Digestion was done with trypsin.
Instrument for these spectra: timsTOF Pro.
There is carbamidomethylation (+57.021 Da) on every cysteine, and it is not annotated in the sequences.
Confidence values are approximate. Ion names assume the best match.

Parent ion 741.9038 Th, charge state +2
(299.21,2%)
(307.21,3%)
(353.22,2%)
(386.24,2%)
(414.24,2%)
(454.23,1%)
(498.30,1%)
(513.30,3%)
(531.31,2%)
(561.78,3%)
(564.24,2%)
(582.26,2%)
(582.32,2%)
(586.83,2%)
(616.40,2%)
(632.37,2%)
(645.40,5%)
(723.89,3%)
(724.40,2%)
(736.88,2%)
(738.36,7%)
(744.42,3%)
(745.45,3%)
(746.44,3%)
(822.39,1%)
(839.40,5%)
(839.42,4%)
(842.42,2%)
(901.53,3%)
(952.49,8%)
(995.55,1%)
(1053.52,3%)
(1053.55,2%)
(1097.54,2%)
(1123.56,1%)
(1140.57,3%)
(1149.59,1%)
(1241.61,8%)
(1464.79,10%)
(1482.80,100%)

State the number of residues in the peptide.
13 amino acid residues.

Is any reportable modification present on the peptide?
No reportable modification.

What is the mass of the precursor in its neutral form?
That works out to 1481.793 Da: (m/z − 1.00728) × 2.

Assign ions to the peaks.
y6 = 738.36, y7 = 839.42, y8 = 952.49, y9 = 1053.55, y10 = 1140.57, y11 = 1241.61, b5 = 531.31, b7 = 745.45, b9 = 901.53, y7-NH3 = 822.39, y10-NH3 = 1123.56, y10-H2O++ = 561.78, b5-H2O = 513.30, p = 1482.80

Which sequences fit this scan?
* KLTSTITGVEMFR (0.99)

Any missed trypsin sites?
1: after K1.

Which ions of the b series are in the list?
b5, b7 and b9.

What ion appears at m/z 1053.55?
m/z 1053.55 is identified as y9, representing the last 9 residues (TITGVEMFR), charge 1+.

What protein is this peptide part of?
Elongation factor Tu (tuf, A5FIJ9), residues 252 to 264.